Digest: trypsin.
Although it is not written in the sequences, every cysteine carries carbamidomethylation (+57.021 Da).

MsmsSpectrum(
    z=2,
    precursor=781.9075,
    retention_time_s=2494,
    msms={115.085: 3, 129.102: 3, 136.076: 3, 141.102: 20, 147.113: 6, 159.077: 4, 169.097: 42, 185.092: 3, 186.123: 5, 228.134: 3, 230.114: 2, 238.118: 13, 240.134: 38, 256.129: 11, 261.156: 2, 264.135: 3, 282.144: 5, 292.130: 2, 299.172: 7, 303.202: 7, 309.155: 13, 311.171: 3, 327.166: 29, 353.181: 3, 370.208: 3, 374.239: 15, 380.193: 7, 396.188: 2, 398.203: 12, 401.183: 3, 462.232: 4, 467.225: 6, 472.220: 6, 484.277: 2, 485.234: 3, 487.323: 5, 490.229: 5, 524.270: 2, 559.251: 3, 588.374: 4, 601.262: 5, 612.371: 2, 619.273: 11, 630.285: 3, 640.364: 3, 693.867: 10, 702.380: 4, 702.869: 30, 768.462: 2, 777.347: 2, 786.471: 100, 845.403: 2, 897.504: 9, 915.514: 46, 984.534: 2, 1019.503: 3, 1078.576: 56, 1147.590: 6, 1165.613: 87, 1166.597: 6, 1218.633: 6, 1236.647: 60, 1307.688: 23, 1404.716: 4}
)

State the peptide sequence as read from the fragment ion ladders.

Precursor at m/z 781.9075 and 2+, hence neutral mass 1561.800 Da.

In the y series, reading runs from the C-terminus and begins at water plus a proton (19.018):
y1 147.113: +128.095 = K
y? 303.202: +156.089 = a gap (could be R, or G + V, in either order)
y? 374.239: +71.037 = A
y? 487.323: +113.084 = L/I
y? 588.374: +101.051 = T
y? 786.471: +198.097 = a gap (could be P + T, in either order)
y? 915.514: +129.043 = E
y? 1078.576: +163.062 = Y
y? 1165.613: +87.037 = S
y? 1236.647: +71.034 = A
y? 1307.688: +71.041 = A
Interval from the last y ion to the full peptide (MH+): 255.12 = a stretch of undetermined residues

Start at 1.007 (a proton) and follow the b series from the N-terminus:
b2 159.077: +158.070 = a gap (could be A + S, or G + T, in either order)
b3 256.129: +97.052 = P
b4 327.166: +71.037 = A
b5 398.203: +71.037 = A
b6 485.234: +87.031 = S
b8 777.347: +292.113 = a gap (could be E + Y, in either order)

The steps fix [gap 158.070]PAASYE[gap 198.097]TLA[gap 156.089]K, where a mass stands for residues that they leave open. L = Leu or Ile.

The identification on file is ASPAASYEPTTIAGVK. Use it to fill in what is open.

- AS: calculated 158.069, observed 158.070
- PT: calculated 198.100, observed 198.097
- GV: calculated 156.090, observed 156.089
Whole peptide: calculated 1561.799 Da, measured 1561.800.

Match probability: 99%
Ion assignments:
y1: 147.113
y3: 303.202
y4: 374.239
y5: 487.323
y6: 588.374
y8: 786.471
y9: 915.514
y10: 1078.576
y11: 1165.613
y12: 1236.647
y13: 1307.688
y14++: 702.869
b2: 159.077
b3: 256.129
b4: 327.166
b5: 398.203
b6: 485.234
b8: 777.347
y1-H2O: 129.102
y8-H2O: 768.462
y9-H2O: 897.504
y11-H2O: 1147.590
y12-H2O: 1218.633
y14-H2O++: 693.867
b3-H2O: 238.118
b4-H2O: 309.155
b5-H2O: 380.193
b6-H2O: 467.225
b7-H2O: 630.285
a3: 228.134
a4: 299.172
a5: 370.208
int(PA-CO): 141.102
int(PA): 169.097
int(SP): 185.092
int(AAS): 230.114
int(PAA): 240.134
int(PTTIA): 484.277
int(PAASY): 490.229
int(PAASYE): 619.273
imm. Y: 136.076